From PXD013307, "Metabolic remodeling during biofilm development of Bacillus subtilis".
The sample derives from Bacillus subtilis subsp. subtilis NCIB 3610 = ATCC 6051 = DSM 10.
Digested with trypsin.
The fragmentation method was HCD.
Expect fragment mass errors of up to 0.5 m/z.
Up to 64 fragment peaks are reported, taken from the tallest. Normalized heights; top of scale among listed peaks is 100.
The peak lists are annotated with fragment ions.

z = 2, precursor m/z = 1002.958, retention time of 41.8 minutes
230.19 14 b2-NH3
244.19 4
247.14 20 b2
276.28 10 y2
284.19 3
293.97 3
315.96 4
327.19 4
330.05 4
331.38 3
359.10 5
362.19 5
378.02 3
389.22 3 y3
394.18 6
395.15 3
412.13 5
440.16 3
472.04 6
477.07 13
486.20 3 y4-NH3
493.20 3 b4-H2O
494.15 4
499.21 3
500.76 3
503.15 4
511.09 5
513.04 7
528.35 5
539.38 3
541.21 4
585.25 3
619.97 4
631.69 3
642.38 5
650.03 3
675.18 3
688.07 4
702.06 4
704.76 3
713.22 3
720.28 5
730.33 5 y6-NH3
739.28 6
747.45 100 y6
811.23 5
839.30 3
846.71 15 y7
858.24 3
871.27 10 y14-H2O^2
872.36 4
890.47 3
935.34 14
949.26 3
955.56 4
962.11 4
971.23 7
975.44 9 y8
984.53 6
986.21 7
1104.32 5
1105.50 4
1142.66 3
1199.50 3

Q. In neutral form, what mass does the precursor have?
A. 2003.901 Da, calculated as (m/z − 1.00728) × 2.

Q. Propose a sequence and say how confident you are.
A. VM[+15.9949]YTM[+15.9949]ENEEVPFNITR
Reliability: 99%
Runners-up: none in contention

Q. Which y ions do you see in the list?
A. y2, y3, y6, y7 and y8.

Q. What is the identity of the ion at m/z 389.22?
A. It is y3 at m/z 389.22: the last 3 residues (ITR), charge 1+.

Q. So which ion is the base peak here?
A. The ion y6 accounts for m/z 747.45: the last 6 residues (PFNITR), charge 1+.

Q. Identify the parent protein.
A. GTPase Obg (obg, P20964), residues 347 to 362.